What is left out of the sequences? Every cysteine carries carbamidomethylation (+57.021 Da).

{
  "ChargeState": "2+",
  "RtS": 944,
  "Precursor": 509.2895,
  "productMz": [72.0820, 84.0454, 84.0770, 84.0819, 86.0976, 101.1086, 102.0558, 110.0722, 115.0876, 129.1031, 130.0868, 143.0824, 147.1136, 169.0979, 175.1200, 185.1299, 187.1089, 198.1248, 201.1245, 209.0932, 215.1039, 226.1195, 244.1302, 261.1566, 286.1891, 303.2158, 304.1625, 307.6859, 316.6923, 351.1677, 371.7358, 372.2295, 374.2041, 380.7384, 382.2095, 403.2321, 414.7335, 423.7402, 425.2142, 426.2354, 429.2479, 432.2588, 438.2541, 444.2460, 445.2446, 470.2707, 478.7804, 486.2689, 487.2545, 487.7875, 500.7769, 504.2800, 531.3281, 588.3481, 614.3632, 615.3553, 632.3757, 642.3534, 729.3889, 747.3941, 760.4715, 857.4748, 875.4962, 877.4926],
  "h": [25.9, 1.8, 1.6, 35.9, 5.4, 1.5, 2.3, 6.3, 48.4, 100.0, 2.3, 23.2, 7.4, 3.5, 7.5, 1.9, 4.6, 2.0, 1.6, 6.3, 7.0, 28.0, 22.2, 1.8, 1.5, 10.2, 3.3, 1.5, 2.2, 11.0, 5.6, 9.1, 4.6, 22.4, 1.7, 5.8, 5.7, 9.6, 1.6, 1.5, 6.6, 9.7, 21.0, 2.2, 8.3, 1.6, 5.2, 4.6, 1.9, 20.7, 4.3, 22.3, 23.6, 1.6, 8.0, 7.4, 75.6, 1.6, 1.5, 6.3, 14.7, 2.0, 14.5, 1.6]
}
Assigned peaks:
147.1136,y1
303.2158,y2
432.2588,y3
531.3281,y4
632.3757,y5
316.6923,y5^2
760.4715,y6
380.7384,y6^2
875.4962,y7
438.2541,y7^2
143.0824,b1
487.2545,b4
244.1302,b4^2
129.1031,y1-H2O
130.0868,y1-NH3
286.1891,y2-NH3
614.3632,y5-H2O
615.3553,y5-NH3
307.6859,y5-H2O^2
371.7358,y6-H2O^2
372.2295,y6-NH3^2
429.2479,y7-H2O^2
115.0876,a1
500.7769,parent-NH3^2
201.1245,int TV
444.2460,int DKTV
486.2689,int TVER
72.0820,imm V
84.0454,imm E-H2O
84.0819,imm K-NH3
101.1086,imm K
102.0558,imm E
Putative peptide: (carb)-VDKTVERK (prob. 0.99)
Mods: carbamylation on the N-terminus | Formula: C42H76N14O15 | Theoretical neutral mass: 1016.5615 Da | Precursor error: +2.9 ppm | Bonds covered: 7 of 7 | Protein's organism: Homo sapiens | Precursor neutral mass: 1016.564 Da

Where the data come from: Sampled organism(s): Homo sapiens. Sample conditions: material: lung tissue; clinical group: adjacent non-tumor lung; method: label-free LC-MS/MS, Q Exactive, basic reversed-phase fractionation; fraction: bRPLC fraction 09. Enzymatic digestion was performed using trypsin. Fragmented using HCD.